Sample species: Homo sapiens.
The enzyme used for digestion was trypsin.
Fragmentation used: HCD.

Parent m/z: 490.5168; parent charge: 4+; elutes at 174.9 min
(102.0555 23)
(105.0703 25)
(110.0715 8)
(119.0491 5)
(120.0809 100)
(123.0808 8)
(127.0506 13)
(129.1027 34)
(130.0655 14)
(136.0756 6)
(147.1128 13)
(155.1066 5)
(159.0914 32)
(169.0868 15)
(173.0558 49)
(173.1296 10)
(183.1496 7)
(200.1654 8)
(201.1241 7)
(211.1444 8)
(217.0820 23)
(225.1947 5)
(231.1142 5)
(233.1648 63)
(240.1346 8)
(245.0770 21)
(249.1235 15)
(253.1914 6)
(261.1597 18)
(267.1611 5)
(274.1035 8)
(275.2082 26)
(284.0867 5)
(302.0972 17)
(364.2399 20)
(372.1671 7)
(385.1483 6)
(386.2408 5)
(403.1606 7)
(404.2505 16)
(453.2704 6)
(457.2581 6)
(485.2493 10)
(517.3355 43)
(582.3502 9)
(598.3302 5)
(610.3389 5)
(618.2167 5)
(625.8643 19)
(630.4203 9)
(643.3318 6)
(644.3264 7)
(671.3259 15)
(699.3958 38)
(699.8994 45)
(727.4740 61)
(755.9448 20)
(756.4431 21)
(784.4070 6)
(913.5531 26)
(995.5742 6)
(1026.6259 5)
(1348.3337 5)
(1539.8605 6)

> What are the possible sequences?
GN(+0.98)EFLFSHLWPLIEKK
ID confidence: very strong, 99%

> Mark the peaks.
102.0555 = imm. E, 110.0715 = imm. H, 120.0809 = imm. F, 129.1027 = y1-H2O, 147.1128 = y1, 159.0914 = imm. W, 173.0558 = b2, 183.1496 = int. PL-CO, 211.1444 = int. PL, 217.0820 = int. N(+0.98)E-CO, 233.1648 = int. FL-CO, 245.0770 = int. N(+0.98)E, 261.1597 = int. FL, 274.1035 = a3, 275.2082 = y2, 284.0867 = b3-H2O, 302.0972 = b3, 364.2399 = y6^2+, 372.1671 = int. FSH, 386.2408 = y3-H2O, 404.2505 = y3, 453.2704 = int. PLIE, 485.2493 = int. LFSH, 517.3355 = y4, 582.3502 = y9^2+, 625.8643 = y10^2+, 630.4203 = y5, 699.3958 = y11^2+, 699.8994 = y11^2+ isotope, 727.4740 = y6, 755.9448 = y12^2+, 756.4431 = y12^2+ isotope, 913.5531 = y7, 1026.6259 = y8

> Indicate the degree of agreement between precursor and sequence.
With a calculated m/z of 490.5148, the error comes to +4.0 ppm.

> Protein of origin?
Isoamyl acetate-hydrolyzing esterase 1 homolog (IAH1, Q2TAA2), residues 204 to 219.

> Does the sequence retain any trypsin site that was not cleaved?
n = 1; after K15.

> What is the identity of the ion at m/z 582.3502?
m/z 582.3502 represents y9^2+, namely the last 9 residues (HLWPLIEKK), charge 2+.